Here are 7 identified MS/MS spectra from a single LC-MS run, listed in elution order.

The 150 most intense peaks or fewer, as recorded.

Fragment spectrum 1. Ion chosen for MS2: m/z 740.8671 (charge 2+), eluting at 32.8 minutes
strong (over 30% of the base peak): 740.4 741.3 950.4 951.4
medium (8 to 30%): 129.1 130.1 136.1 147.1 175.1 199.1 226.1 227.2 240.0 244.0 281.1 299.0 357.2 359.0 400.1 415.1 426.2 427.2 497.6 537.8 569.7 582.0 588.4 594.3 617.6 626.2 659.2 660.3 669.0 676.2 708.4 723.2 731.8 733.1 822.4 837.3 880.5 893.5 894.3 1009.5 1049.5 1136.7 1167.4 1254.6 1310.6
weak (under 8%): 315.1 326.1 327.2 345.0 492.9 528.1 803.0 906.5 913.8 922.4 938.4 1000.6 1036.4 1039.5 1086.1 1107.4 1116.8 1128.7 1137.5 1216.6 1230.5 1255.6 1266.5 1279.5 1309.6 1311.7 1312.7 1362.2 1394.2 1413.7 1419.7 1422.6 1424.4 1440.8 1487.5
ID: AVSSSVGAYMQPGAR - firm, 99%
Chemical formula: C62H101N19O21S
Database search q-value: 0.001
Precursor neutral mass: 1479.720 Da
Assignments: 136.1 [imm. Y], 175.1 [y(1)], 240.0 [b(3)-H2O], 327.2 [b(4)-H2O], 400.1 [y(4)], 588.4 [b(7)], 659.2 [y(6) or b(8)], 731.8 [precursor-H2O^2], 822.4 [y(7)], 893.5 [y(8)], 950.4 [y(9)], 951.4 [y(9) iso1], 1049.5 [y(10)], 1136.7 [y(11)], 1137.5 [y(11) iso1], 1310.6 [y(13)], 1311.7 [y(13) iso1]

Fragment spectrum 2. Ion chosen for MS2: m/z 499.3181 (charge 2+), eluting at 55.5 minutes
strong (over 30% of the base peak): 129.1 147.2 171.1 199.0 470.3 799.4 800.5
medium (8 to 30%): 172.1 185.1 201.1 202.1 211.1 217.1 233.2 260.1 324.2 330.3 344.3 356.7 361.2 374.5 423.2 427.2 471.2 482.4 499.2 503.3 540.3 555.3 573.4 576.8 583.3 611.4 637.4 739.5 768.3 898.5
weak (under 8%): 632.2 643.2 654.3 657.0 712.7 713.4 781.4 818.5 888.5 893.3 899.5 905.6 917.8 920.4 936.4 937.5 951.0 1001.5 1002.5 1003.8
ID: VVSEIPLLK - firm, 99%
Chemical formula: C47H84N10O13
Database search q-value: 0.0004
Precursor neutral mass: 996.622 Da
Assignments: 129.1 [y(1)-H2O], 147.2 [y(1)], 171.1 [a(2)], 199.0 [b(2)], 260.1 [y(2)], 356.7 [y(6)^2], 470.3 [y(4)], 471.2 [y(4) iso1], 583.3 [y(5)], 781.4 [y(7)-H2O], 799.4 [y(7)], 800.5 [y(7) iso1], 898.5 [y(8)], 899.5 [y(8) iso1]

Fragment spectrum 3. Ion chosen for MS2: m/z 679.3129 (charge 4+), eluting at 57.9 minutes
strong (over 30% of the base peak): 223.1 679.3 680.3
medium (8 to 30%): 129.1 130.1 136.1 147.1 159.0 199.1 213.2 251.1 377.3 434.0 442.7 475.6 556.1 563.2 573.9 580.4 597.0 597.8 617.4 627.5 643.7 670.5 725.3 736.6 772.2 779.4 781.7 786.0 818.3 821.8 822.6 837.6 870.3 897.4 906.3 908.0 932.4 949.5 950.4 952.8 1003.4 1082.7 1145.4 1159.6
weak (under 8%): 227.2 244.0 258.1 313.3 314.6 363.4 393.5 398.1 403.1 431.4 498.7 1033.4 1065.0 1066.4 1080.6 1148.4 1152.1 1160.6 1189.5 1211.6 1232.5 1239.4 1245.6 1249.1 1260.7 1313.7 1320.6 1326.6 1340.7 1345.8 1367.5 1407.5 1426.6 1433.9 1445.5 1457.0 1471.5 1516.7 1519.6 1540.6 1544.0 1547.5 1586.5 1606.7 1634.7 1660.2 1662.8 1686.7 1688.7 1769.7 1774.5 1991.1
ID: SYPGVM[+15.9949]HNTNQEEMMAVKDFLEK - good, 85%
Chemical formula: C116H180N30O39S3
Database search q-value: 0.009
Precursor neutral mass: 2713.222 Da
Assignments: 129.1 [y(1)-H2O], 136.1 [imm. Y], 147.1 [y(1)], 223.1 [a(2)], 251.1 [b(2)], 258.1 [y(2)-H2O], 475.6 [y(8)^2], 779.4 [y(6)], 818.3 [b(14)^2], 949.5 [y(8)], 1003.4 [b(9)], 1080.6 [y(9)], 1211.6 [y(10)], 1232.5 [y(21)^2], 1245.6 [b(11)], 1340.7 [y(11)], 1634.7 [b(14)]

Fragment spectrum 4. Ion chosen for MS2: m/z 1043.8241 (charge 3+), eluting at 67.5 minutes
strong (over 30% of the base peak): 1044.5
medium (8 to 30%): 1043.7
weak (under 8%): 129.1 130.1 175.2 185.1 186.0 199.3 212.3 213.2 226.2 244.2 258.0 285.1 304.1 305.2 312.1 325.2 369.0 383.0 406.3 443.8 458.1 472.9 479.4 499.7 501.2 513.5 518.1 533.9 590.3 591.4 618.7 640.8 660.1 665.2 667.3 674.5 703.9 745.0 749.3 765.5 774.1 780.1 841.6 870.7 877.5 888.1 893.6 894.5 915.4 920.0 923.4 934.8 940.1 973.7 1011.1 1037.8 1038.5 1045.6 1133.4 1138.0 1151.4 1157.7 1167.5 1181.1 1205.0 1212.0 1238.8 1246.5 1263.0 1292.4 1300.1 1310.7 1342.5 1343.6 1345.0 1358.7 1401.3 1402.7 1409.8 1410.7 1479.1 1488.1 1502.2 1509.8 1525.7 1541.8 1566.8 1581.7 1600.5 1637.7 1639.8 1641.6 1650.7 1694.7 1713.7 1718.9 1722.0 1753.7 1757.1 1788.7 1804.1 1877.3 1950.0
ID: VIVPNMEFRAADEEAFEDNSEEYIRR - good, 90%
Chemical formula: C135H205N37O47S
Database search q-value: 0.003
Precursor neutral mass: 3128.450 Da
Assignments: 175.2 [y(1)], 185.1 [a(2)], 213.2 [b(2)], 312.1 [b(3)], 369.0 [y(5)^2], 533.9 [y(8)^2], 591.4 [y(9)^2], 940.1 [y(23)^3], 1011.1 [y(25)^3], 1037.8 [precursor-H2O^3], 1133.4 [b(20)^2], 1157.7 [b(10)], 1238.8 [y(20)^2], 1310.7 [y(10)], 1409.8 [y(23)^2], 1639.8 [y(13)-H2O]

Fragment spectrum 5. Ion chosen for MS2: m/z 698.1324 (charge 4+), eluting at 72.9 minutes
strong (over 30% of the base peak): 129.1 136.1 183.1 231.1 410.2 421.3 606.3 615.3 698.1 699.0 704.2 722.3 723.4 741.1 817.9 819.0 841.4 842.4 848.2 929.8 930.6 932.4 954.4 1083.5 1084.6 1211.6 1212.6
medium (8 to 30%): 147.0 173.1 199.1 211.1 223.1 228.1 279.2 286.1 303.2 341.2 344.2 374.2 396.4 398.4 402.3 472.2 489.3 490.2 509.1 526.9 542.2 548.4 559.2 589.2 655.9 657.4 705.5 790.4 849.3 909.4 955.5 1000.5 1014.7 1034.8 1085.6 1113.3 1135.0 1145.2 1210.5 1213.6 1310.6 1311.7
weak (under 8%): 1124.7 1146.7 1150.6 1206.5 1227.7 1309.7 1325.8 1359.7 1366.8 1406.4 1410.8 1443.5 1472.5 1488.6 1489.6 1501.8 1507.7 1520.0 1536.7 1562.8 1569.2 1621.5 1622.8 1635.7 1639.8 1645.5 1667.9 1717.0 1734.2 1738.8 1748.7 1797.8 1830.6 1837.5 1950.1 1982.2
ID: SYKETIPIYDVAVVKELPENVVQR - firm, 99%
Chemical formula: C127H205N31O39
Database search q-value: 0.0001
Precursor neutral mass: 2788.500 Da
Assignments: 136.1 [imm. Y], 223.1 [a(2)], 286.1 [y(2)-NH3], 303.2 [y(2)], 402.3 [y(3)], 410.2 [b(7)^2], 421.3 [y(7)^2], 542.2 [y(9)^2], 548.4 [b(9)^2], 606.3 [y(10)^2 or b(10)^2], 615.3 [y(5)], 655.9 [y(11)^2], 704.2 [b(6)-H2O], 722.3 [b(6)], 723.4 [b(6) iso1], 741.1 [y(13)^2], 790.4 [y(14)^2], 841.4 [y(7)], 842.4 [y(7) iso1], 848.2 [y(15)^2], 909.4 [b(16)-H2O^2], 929.8 [y(16)^2], 932.4 [b(8)], 954.4 [y(8)], 955.5 [y(8) iso1], 1014.7 [b(18)-H2O^2], 1034.8 [y(18)^2], 1083.5 [y(9)], 1084.6 [y(9) iso1], 1145.2 [b(20)^2], 1210.5 [b(10)], 1211.6 [y(10)], 1309.7 [b(11)], 1310.6 [y(11)], 1562.8 [y(14)-NH3]

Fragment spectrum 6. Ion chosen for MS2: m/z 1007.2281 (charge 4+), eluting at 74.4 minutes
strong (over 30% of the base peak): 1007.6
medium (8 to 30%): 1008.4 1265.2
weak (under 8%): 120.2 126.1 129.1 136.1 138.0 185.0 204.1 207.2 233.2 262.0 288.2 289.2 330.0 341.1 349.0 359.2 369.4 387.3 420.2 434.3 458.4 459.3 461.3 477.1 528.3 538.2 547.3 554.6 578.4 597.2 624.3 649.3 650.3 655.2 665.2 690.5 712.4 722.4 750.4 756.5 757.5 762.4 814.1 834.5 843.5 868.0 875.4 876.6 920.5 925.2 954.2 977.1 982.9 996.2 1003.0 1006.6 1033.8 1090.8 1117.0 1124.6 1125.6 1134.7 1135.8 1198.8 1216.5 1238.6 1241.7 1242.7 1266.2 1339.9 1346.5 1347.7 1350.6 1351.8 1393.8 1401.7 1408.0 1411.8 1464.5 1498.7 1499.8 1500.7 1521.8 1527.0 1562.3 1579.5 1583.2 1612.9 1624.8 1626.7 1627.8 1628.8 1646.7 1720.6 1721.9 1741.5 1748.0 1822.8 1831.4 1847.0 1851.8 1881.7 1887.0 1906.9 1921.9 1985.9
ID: SNTTSKPSHSVDAHTAEVNCLSFNPYSEFILATGSADK - good, 90%
Chemical formula: C173H265N47O62S
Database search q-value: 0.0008
Precursor neutral mass: 4024.883 Da
Assignments: 120.2 [imm. F], 129.1 [y(1)-H2O], 136.1 [imm. Y], 185.0 [b(2)-NH3], 262.0 [y(2)], 420.2 [y(4)], 477.1 [y(5)], 578.4 [y(6)], 649.3 [y(7)], 650.3 [y(7) iso1], 756.5 [b(22)^3], 762.4 [y(8)], 843.5 [b(24)^3], 875.4 [y(9)], 925.2 [b(18)^2], 982.9 [b(19)^2], 1003.0 [precursor-H2O^4], 1033.8 [b(20)^2], 1090.8 [b(21)^2], 1198.8 [b(23)-H2O^2], 1238.6 [y(12)], 1241.7 [b(12)], 1401.7 [y(13)], 1498.7 [y(14)], 1499.8 [y(14) iso1], 1646.7 [y(31)-H2O^2], 1847.0 [y(17)]

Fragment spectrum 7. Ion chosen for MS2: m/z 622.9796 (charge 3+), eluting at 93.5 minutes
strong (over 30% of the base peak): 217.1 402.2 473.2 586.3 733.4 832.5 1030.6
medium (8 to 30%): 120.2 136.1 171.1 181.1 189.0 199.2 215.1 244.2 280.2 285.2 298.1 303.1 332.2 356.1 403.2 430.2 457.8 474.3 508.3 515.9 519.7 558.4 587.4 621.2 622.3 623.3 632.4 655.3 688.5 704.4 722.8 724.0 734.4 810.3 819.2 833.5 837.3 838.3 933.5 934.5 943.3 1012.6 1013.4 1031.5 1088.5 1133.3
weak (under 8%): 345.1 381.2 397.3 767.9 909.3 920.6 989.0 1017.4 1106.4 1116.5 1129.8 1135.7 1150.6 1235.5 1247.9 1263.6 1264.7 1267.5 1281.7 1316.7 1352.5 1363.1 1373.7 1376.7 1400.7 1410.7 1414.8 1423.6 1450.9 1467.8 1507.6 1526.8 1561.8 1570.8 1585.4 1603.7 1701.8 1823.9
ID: SEYDGDGIPTVFIAVAGR - firm, 99%
Chemical formula: C83H127N21O28
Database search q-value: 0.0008
Precursor neutral mass: 1865.917 Da
Assignments: 120.2 [imm. F], 136.1 [imm. Y], 189.0 [a(2)], 215.1 [y(2)-NH3], 217.1 [b(2)], 303.1 [y(3)], 402.2 [y(4)], 403.2 [y(4) iso1], 473.2 [y(5)], 474.3 [y(5) iso1], 515.9 [y(10)^2], 586.3 [y(6)], 587.4 [y(6) iso1], 632.4 [b(12)-H2O^2], 733.4 [y(7)], 734.4 [y(7) iso1], 819.2 [b(8)-H2O], 832.5 [y(8)], 833.5 [y(8) iso1], 837.3 [b(8)], 838.3 [b(8) iso1], 933.5 [y(9)], 934.5 [y(9) iso1], 1017.4 [b(10)-H2O], 1030.6 [y(10)], 1031.5 [y(10) iso1], 1116.5 [b(11)-H2O], 1263.6 [b(12)-H2O], 1264.7 [b(12)-H2O iso1], 1281.7 [b(12)], 1376.7 [b(13)-H2O]

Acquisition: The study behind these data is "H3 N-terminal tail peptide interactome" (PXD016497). Organism(s): Xenopus laevis. Conditions of this sample: material: egg extract; extract: biotinylated H3.3 N-terminal tail peptide pull-down, streptavidin beads. Proteolysis was carried out with trypsin. Fragmentation by HCD; spectra measured on Orbitrap Fusion. Expect fragment mass errors of up to 0.5 m/z.